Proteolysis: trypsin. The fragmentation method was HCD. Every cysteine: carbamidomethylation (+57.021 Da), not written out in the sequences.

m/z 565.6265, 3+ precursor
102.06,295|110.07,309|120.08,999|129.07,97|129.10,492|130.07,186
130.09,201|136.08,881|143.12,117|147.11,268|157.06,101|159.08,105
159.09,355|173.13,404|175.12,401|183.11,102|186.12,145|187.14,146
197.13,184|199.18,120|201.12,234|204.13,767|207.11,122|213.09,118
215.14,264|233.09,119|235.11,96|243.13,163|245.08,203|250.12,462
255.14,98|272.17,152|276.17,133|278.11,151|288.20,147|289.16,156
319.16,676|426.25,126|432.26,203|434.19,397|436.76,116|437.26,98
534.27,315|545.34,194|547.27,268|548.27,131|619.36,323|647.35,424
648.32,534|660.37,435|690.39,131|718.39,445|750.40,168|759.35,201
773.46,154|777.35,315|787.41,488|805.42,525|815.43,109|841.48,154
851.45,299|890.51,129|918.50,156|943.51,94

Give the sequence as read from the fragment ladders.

In neutral form, the 3+ precursor at m/z 565.6265 has a mass of 1693.858 Da.

Series: y; read from: C-terminus; start: water plus a proton (19.018):
y1 147.11: +128.09 = K
y2 204.13: +57.02 = G
y3 319.16: +115.03 = maybe D
y4 434.19: +115.03 = D
y5 547.27: +113.08 = L/I
y6 648.32: +101.05 = T
Last y ion to MH+: 1046.54 = residues left unassigned

Stepping through the b ions from the N-terminus, beginning from a proton (1.007):
b? 534.27: +533.26 = residues left unassigned
b? 647.35: +113.08 = L/I
b? 718.39: +71.04 = A
b? 805.42: +87.03 = S
b? 918.50: +113.08 = L/I

b 918.50 plus y 648.32 differs from the neutral mass plus two protons by 129.05 = E

The steps fix [gap 533.26]LASLETLD[gap 115.03]GK, where a mass stands for residues that they leave open. L stands for leucine or isoleucine, which have the same mass.

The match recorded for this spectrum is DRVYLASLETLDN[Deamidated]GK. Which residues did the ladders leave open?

- DRVY: calculated 533.260, observed 533.26
- N[Deamidated]: calculated 115.027, observed 115.03
The peptide's calculated mass is 1693.852 Da.

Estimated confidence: confident, 99%
What each peak is: 147.11 -> y1, 204.13 -> y2, 319.16 -> y3, 434.19 -> y4, 547.27 -> y5, 648.32 -> y6, 534.27 -> b4, 647.35 -> b5, 718.39 -> b6, 805.42 -> b7, 918.50 -> b8, 129.10 -> y1-H2O, 130.09 -> y1-NH3, 186.12 -> y2-H2O, 759.35 -> y7-H2O, 787.41 -> b7-H2O, 619.36 -> a5, 690.39 -> a6, 890.51 -> a8, 159.08 -> int AS, 173.13 -> int SL-CO, 183.11 -> int SL-H2O, 187.14 -> int TL-CO, 197.13 -> int TL-H2O, 201.12 -> int SL, 215.14 -> int TL, 243.13 -> int LE, 102.06 -> imm. E, 136.08 -> imm. Y